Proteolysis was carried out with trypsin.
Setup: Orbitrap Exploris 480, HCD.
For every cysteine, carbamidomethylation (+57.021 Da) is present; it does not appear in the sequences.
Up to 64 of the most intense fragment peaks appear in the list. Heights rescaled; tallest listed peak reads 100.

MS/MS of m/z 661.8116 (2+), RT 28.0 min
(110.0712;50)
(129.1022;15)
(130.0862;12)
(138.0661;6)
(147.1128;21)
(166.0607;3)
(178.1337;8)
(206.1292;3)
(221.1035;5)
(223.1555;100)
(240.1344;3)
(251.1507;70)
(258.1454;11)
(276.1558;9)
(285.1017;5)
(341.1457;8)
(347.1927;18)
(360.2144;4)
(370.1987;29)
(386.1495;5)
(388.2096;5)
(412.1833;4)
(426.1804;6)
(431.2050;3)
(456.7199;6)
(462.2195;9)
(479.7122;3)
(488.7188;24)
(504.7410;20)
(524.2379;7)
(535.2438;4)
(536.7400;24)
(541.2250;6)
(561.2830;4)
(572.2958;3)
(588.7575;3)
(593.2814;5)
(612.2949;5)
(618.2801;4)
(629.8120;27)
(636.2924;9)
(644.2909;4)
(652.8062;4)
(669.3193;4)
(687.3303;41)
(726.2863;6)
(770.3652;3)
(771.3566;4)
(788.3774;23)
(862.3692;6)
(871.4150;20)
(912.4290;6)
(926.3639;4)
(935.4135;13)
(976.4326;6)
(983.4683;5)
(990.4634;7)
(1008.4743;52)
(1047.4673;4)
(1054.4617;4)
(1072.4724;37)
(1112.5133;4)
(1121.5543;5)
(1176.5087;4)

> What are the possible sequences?
HIHM[Oxidation]TPQDAEK
Certainty: 0.99

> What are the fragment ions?
- 147.1128: y1
- 276.1558: y2
- 347.1927: y3
- 462.2195: y4
- 687.3303: y6
- 788.3774: y7
- 935.4135: y8
- 1072.4724: y9
- 536.7400: y9++
- 593.2814: y10++
- 251.1507: b2
- 388.2096: b3
- 535.2438: b4
- 636.2924: b5
- 431.2050: b7++
- 976.4326: b8
- 488.7188: b8++
- 1047.4673: b9
- 524.2379: b9++
- 1176.5087: b10
- 588.7575: b10++
- 129.1022: y1-H2O
- 130.0862: y1-NH3
- 258.1454: y2-H2O
- 669.3193: y6-H2O
- 770.3652: y7-H2O
- 771.3566: y7-NH3
- 871.4150: y8-CH4SO
- 1008.4743: y9-CH4SO
- 1054.4617: y9-H2O
- 504.7410: y9-CH4SO++
- 1121.5543: y10-CH4SO
- 561.2830: y10-CH4SO++
- 370.1987: b3-H2O
- 572.2958: b5-CH4SO
- 618.2801: b5-H2O
- 912.4290: b8-CH4SO
- 479.7122: b8-H2O++
- 983.4683: b9-CH4SO
- 1112.5133: b10-CH4SO
- 223.1555: a2
- 360.2144: a3
- 629.8120: prec-CH4SO++
- 652.8062: prec-H2O++
- 285.1017: internal HM[Oxidation]
- 341.1457: internal PQD
- 386.1495: internal HM[Oxidation]T
- 412.1833: internal PQDA
- 541.2250: internal PQDAE
- 110.0712: immonium H

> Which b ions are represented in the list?
b2, b3, b4, b5, b7, b8, b9 and b10.

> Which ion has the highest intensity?
m/z 223.1555 represents a2, namely the first 2 residues (HI), charge 1+, minus CO.

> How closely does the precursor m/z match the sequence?
Using the theoretical m/z of 661.8115, one obtains an error of +0.1 ppm.